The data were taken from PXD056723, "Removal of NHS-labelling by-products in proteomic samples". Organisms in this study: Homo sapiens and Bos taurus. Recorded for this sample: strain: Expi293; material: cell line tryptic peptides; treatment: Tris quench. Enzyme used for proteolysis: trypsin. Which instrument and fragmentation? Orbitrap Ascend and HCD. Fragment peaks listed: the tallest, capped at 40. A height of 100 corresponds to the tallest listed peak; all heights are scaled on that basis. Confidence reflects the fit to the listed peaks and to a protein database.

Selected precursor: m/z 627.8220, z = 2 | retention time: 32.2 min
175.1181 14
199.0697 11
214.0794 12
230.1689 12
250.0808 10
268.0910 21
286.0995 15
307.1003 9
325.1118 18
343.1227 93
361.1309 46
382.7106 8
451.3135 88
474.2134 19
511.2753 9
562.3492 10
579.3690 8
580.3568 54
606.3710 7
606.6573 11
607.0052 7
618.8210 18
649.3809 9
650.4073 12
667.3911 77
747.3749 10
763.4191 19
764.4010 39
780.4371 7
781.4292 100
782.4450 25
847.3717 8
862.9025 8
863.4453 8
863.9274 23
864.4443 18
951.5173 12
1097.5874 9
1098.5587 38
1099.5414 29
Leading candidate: [Acetyl]-SSSGLNSEK[TMTpro], near certain, 99%
Elemental formula: C45[13C]7H88N12[15N]2O21 | Error: -10.3 ppm | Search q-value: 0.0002 | Species: Homo sapiens | Neutral mass: 1253.629 Da | Order not fixed by the main ion series: S1-G4
Fragment annotation: 781.4292 (y4) | 343.1227 (b4-H2O) | 451.3135 (y1) | 667.3911 (y3) | 580.3568 (y2) | 361.1309 (b4) | 764.4010 (y4-NH3) | 763.4191 (y4-H2O) | 474.2134 (b5) | 618.8210 (precursor-H2O^2) | 286.0995 (b3-H2O) | 199.0697 (b2-H2O) | 562.3492 (y2-H2O) | 649.3809 (y3-H2O) | 511.2753 (y7-NH3^2)